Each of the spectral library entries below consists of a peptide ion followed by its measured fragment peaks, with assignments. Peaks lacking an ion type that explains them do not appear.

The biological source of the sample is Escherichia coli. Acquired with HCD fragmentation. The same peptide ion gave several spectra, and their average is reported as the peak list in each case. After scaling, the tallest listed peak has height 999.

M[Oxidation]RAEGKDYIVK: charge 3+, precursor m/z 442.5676
102.055 89 (immonium E)
129.102 999 (y1-H2O)
130.087 408 (y1-NH3)
136.076 203 (immonium Y)
147.113 527 (y1)
246.182 144 (y2)
392.183 67 (int DYI)
393.681 60 (b7-H2O++)
402.687 92 (b7++)
411.741 78 (y7++)
421.236 161 (precursor-CH4SO+++)
484.219 146 (b8++)
497.248 67 (b5-CH4SO)
504.225 109 (b4)
561.245 66 (b5)
637.359 111 (y5)
Match confidence: near certain